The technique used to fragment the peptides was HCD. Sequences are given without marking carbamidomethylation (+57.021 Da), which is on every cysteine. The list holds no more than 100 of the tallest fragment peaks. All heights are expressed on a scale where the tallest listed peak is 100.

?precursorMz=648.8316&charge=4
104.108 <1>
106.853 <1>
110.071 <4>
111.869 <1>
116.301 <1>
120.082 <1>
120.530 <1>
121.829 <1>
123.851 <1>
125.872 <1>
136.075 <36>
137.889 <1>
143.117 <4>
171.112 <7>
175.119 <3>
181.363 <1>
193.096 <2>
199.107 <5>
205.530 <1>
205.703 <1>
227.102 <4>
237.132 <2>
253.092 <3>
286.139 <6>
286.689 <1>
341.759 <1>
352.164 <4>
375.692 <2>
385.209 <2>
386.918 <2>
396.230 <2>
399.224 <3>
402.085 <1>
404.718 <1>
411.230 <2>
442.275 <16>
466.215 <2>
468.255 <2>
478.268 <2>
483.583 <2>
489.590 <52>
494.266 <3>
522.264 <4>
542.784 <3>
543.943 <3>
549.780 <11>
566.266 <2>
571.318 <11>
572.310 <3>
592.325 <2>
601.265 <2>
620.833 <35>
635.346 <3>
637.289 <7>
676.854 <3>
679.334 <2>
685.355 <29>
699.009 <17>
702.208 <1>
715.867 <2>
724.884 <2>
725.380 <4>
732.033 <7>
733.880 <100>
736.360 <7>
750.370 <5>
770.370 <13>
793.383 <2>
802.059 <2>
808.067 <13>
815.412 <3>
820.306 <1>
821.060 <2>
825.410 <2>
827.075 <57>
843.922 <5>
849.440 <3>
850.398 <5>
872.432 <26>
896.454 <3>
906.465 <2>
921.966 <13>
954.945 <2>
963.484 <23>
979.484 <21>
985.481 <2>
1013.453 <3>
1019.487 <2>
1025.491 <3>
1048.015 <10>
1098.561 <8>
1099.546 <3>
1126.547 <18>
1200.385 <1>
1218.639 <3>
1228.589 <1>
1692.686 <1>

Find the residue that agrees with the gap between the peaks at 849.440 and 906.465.
Gap 57.025: glycine (G), residue mass 57.021.

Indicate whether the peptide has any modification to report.
No reportable modification.

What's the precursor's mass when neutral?
2591.297 Da, found by subtracting 1.00728 from the m/z and multiplying the difference by 4.

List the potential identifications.
LGIDVHDVGGYPEGVERIDEPGLR
P(correct): 99%

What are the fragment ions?
mz,ion
175.119,y1 +R
442.275,y4 +PGL
571.318,y5 +E
478.268,y8++ +RID
542.784,y9++ +E
592.325,y10++ +V
620.833,y11++ +G
685.355,y12++ +E
733.880,y13++ +P
489.590,y13+++
815.412,y14++ +Y
543.943,y14+++
843.922,y15++ +G
872.432,y16++ +G
921.966,y17++ +V
979.484,y18++ +D
1048.015,y19++ +H
699.009,y19+++
732.033,y20+++ +V
770.370,y21+++ +D
808.067,y22+++ +I
827.075,y23+++ +G
171.112,b2 +LG
399.224,b4 +ID
635.346,b6 +VH
750.370,b7 +D
375.692,b7++
849.440,b8 +V
906.465,b9 +G
963.484,b10 +G
1126.547,b11 +Y
724.884,y13-H2O++
143.117,a2
199.107,int. PE-CO
227.102,int. PE
237.132,int. VH
253.092,int. HD
286.139,int. GID
385.209,int. GIDV
110.071,H immonium
136.075,Y immonium